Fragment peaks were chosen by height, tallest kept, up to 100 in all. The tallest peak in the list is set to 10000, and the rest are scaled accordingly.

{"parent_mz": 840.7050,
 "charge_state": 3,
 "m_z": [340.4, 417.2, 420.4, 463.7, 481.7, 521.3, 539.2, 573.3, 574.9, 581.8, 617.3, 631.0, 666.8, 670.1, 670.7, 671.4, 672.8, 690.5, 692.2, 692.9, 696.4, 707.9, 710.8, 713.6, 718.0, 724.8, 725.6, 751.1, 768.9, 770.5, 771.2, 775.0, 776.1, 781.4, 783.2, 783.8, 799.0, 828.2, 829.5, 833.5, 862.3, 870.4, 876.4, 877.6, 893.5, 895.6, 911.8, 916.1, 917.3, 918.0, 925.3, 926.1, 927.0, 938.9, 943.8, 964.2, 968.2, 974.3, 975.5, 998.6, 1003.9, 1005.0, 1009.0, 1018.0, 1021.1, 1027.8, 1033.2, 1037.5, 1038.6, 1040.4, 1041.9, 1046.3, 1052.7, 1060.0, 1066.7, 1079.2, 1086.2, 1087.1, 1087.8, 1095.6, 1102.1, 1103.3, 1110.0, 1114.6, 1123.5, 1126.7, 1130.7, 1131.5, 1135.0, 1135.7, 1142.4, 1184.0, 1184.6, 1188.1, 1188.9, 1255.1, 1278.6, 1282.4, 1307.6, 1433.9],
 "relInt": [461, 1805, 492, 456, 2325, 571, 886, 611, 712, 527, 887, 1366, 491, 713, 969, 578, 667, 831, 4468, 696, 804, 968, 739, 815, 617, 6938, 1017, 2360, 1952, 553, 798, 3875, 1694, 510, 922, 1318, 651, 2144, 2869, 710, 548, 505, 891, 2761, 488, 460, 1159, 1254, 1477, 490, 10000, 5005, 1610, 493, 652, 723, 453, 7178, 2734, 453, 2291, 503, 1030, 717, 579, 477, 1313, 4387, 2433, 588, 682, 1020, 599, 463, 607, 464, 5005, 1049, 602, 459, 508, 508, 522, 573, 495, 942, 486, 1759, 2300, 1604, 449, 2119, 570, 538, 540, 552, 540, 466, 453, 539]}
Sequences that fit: {"GPPPPQPPPPAEDSDRDS[Phospho]GEIRE": "70%", "GPPPPQPPPPAEDS[Phospho]DRDSGEIRE": "25%"}
Positional isomers that this scan does not fully resolve.
Ions assigned, taking the likeliest candidate:
m/z 417.2: y3 +IRE
m/z 974.3: y17++
m/z 724.8: y19+++ +PQ
m/z 1135.0: y20++ +P
m/z 1184.0: y21++ +P
m/z 671.4: b7
m/z 581.8: b12++
m/z 938.9: b19-H3PO4++
m/z 1003.9: b20-H3PO4++
m/z 1060.0: b21-H3PO4++
m/z 617.3: y16+++ or y17-H3PO4+++
m/z 692.2: y19-H3PO4+++ or y18+++
m/z 828.2: y14++ or y15-H3PO4++
m/z 876.4: b17++ or y16-H3PO4++
m/z 925.3: y16++ or y17-H3PO4++
m/z 1037.5: y19-H3PO4++ or y18++
m/z 1086.2: y20-H3PO4++ or y19++

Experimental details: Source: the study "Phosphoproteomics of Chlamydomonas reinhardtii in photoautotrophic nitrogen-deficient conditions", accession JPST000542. Sample conditions: organism: Chlamydomonas reinhardtii; material: cells; genotype: tar1-1 mutant; medium: photoautotrophic, nitrogen-deficient, air with 5% CO2. Proteins were subjected to digestion with trypsin. What were the spectra measured on? LTQ Orbitrap. Low-resolution MS/MS; allow 0.5 m/z on fragment masses.